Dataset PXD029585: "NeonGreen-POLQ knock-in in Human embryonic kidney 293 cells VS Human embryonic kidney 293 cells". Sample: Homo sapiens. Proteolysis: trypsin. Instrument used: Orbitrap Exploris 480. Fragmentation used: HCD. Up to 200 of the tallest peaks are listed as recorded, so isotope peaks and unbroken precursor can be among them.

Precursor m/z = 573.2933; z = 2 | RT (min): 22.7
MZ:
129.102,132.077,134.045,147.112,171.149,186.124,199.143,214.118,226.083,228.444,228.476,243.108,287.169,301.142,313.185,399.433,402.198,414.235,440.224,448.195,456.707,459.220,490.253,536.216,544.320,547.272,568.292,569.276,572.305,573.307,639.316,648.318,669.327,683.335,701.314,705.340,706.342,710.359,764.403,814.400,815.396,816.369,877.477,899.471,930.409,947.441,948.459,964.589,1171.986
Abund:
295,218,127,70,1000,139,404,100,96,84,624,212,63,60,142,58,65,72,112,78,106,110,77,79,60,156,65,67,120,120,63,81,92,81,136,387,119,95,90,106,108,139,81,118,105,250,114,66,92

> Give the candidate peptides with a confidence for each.
#1 VVNQGTGKDLD [0.99]

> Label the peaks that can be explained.
y1 (134.045), a2 (171.149), GK internal (186.124), b2 (199.143), VN internal (214.118), NQ internal (243.108), TGK internal (287.169), b3 (313.185), TGKD internal (402.198), GKDL internal (414.235), y4 (490.253), y5 (547.272), b7-NH3 (639.316), y6 (648.318), y7 (705.340), y7 M+1 (706.342), y8-H2O (815.396), y8-NH3 (816.369), y9-NH3 (930.409), y9 (947.441)